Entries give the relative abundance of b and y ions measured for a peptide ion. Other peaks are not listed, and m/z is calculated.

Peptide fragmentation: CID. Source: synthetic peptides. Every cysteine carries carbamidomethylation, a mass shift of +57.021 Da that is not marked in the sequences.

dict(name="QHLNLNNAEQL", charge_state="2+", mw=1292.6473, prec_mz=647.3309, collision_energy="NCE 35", ions=[
    (1034.501, 35, "b9"),
    (1028.537, 2, "y9"),
    (915.453, 3, "y8"),
    (905.459, 20, "b8"),
    (834.422, 8, "b7"),
    (801.410, 5, "y7"),
    (720.379, 9, "b6"),
    (688.326, 8, "y6"),
    (606.336, 13, "b5"),
    (583.302, 7, "y10²⁺"),
    (581.784, 100, "b10²⁺"),
    (574.283, 22, "y5"),
    (517.754, 25, "b9²⁺"),
    (493.252, 4, "b4"),
    (460.240, 5, "y4"),
    (453.233, 5, "b8²⁺"),
    (417.714, 1, "b7²⁺"),
    (389.203, 5, "y3"),
    (379.209, 4, "b3"),
    (266.125, 1, "b2"),
    (260.160, 15, "y2")
])

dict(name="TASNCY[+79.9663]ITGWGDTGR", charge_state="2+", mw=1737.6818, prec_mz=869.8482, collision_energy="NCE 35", ions=[
    (1566.604, 2, "y13"),
    (1564.577, 3, "b14"),
    (1507.556, 3, "b13"),
    (1479.572, 3, "y12"),
    (1406.508, 9, "b12"),
    (1365.529, 15, "y11"),
    (1291.481, 5, "b11"),
    (1234.460, 40, "b10"),
    (1205.499, 24, "y10"),
    (1048.380, 9, "b9"),
    (991.359, 19, "b8"),
    (962.469, 32, "y9"),
    (890.311, 18, "b7"),
    (849.385, 100, "y8"),
    (819.324, 8, "y14²⁺"),
    (783.806, 67, "y13²⁺"),
    (777.227, 12, "b6"),
    (748.337, 82, "y7"),
    (740.290, 17, "y12²⁺"),
    (691.316, 34, "y6"),
    (683.268, 8, "y11²⁺"),
    (534.198, 3, "b5"),
    (505.237, 97, "y5"),
    (448.215, 7, "y4"),
    (425.196, 1, "y8²⁺"),
    (374.167, 3, "b4"),
    (333.188, 27, "y3")
])

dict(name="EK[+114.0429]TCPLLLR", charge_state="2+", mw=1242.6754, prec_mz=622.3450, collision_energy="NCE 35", ions=[
    (1114.640, 6, "y8"),
    (1069.571, 14, "b8"),
    (956.487, 15, "b7"),
    (872.502, 100, "y7"),
    (843.403, 21, "b6"),
    (771.455, 58, "y6"),
    (730.319, 8, "b5"),
    (633.266, 4, "b4"),
    (611.424, 91, "y5"),
    (557.824, 32, "y8²⁺"),
    (535.289, 17, "b8²⁺"),
    (514.371, 26, "y4"),
    (478.747, 4, "b7²⁺"),
    (473.235, 15, "b3"),
    (436.755, 9, "y7²⁺"),
    (422.205, 4, "b6²⁺"),
    (401.287, 50, "y3"),
    (386.231, 3, "y6²⁺"),
    (372.188, 21, "b2"),
    (317.137, 3, "b4²⁺"),
    (288.203, 62, "y2"),
    (257.689, 9, "y4²⁺"),
    (175.119, 4, "y1")
])

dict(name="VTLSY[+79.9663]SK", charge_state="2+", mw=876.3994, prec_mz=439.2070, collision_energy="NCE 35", ions=[
    (778.338, 10, "y6"),
    (677.291, 100, "y5"),
    (644.269, 1, "b5"),
    (564.207, 29, "y4"),
    (477.174, 8, "y3"),
    (401.239, 4, "b4"),
    (389.673, 4, "y6²⁺"),
    (339.149, 8, "y5²⁺"),
    (234.145, 2, "y2"),
    (201.123, 31, "b2")
])

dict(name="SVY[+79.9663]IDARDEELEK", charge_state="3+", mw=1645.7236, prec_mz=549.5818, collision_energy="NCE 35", ions=[
    (918.453, 4, "y7"),
    (885.387, 3, "b7"),
    (780.353, 2, "y12²⁺"),
    (750.816, 2, "b12²⁺"),
    (730.819, 100, "y11²⁺"),
    (729.286, 2, "b6"),
    (686.295, 4, "b11²⁺"),
    (658.248, 13, "b5"),
    (629.753, 2, "b10²⁺"),
    (609.304, 10, "y10²⁺"),
    (543.221, 13, "b4"),
    (518.282, 6, "y4"),
    (500.710, 4, "b8²⁺"),
    (495.249, 40, "y8²⁺"),
    (459.730, 2, "y7²⁺"),
    (443.197, 2, "b7²⁺"),
    (430.137, 4, "b3"),
    (389.239, 2, "y3"),
    (187.108, 4, "b2")
])